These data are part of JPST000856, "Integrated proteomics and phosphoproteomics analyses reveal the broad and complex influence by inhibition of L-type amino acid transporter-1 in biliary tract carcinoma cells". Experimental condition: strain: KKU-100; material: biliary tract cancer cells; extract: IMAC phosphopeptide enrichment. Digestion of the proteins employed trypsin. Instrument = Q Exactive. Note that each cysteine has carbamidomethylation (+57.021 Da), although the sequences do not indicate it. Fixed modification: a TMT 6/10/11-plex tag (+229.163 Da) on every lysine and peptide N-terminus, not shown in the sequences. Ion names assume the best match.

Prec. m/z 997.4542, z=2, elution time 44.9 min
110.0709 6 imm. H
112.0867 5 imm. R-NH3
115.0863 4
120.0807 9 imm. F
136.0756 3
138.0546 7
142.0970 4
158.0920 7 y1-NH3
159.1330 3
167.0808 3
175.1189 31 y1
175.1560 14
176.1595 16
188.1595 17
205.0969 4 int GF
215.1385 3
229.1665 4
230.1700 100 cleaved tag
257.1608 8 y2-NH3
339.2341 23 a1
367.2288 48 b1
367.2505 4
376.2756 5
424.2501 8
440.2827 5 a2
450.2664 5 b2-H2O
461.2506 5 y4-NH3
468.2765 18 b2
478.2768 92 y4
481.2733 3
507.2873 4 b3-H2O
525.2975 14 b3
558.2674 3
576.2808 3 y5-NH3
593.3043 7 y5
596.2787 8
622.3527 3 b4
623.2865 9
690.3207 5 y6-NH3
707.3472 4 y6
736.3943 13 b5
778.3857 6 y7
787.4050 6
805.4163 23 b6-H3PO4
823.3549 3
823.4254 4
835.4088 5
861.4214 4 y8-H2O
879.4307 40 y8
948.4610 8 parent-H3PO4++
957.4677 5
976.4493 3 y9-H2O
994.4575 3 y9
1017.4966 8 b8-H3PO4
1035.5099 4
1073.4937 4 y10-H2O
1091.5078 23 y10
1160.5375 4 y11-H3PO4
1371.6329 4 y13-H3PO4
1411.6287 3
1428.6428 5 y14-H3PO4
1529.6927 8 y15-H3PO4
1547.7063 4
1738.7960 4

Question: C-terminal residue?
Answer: The residue is arginine (R).

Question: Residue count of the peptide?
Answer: It has 16 residues.

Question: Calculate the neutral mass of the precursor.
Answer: Subtract 1.00728 from the m/z and multiply the result by 2: 1992.894 Da.

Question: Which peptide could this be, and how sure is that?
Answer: HTGPNS(+79.97)PDTANDGFVR, good, 95%

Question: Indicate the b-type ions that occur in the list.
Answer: b1, b2, b3, b4 and b5.

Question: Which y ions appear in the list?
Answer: y1, y4, y5, y6, y7, y8, y9 and y10.